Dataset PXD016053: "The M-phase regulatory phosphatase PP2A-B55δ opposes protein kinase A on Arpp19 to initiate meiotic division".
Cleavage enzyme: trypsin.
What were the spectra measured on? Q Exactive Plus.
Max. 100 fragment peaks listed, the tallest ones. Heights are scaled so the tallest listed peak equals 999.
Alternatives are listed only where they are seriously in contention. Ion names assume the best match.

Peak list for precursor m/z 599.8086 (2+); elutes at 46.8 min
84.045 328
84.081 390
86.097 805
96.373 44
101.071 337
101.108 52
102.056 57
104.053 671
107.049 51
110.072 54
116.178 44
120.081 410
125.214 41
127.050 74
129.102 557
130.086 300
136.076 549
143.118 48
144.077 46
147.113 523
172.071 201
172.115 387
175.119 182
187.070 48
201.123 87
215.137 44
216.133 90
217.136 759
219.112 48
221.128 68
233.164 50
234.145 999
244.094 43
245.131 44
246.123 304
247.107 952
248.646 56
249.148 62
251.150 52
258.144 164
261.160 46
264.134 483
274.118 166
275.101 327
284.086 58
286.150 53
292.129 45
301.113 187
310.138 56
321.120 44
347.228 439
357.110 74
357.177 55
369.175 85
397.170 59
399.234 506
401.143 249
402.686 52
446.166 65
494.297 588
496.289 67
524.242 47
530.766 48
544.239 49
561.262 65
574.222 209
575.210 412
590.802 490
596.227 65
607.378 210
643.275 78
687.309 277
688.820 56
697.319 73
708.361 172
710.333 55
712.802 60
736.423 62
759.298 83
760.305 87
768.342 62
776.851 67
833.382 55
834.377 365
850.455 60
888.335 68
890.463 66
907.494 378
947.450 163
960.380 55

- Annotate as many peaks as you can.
  147.113 = y1 +K, 234.145 = y2 +S, 347.228 = y3 +L, 494.297 = y4 +F, 607.378 = y5 +L, 736.423 = y6 +E, 907.494 = y8 +GN, 292.129 = b2 +QY, 129.102 = y1-H2O, 130.086 = y1-NH3, 216.133 = y2-H2O, 890.463 = y8-NH3, 274.118 = b2-H2O, 275.101 = b2-NH3, 446.166 = b4-NH3, 574.222 = b5-H2O, 575.210 = b5-NH3, 687.309 = b6-H2O, 834.377 = b7-H2O, 101.071 = a1, 264.134 = a2, 590.802 = p-H2O 2+, 144.077 = internal-GN-CO, 172.071 = internal-GN, 201.123 = internal-LS, 233.164 = internal-LF-CO, 244.094 = internal-NE, 261.160 = internal-LF, 301.113 = internal-GNE, 357.177 = internal-NEL, 84.045 = imm(E-H2O), 84.081 = imm(K-NH3), 86.097 = imm(L/I), 101.108 = imm(K), 102.056 = imm(E), 120.081 = imm(F), 136.076 = imm(Y)

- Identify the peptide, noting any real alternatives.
  QYGNELFLSK
Estimated confidence: confident

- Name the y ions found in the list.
  y1, y2, y3, y4, y5, y6 and y8.

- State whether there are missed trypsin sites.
  Missed sites: 0.

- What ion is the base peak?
  The peak at m/z 234.145 is the ion y2, which here means the last 2 residues (SK), charge 1+.

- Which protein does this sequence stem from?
  T-complex protein 1 subunit theta (cct8.L, A0A8J0UAE2), residues 172 to 181 (not unique: other genes encoding it, 3).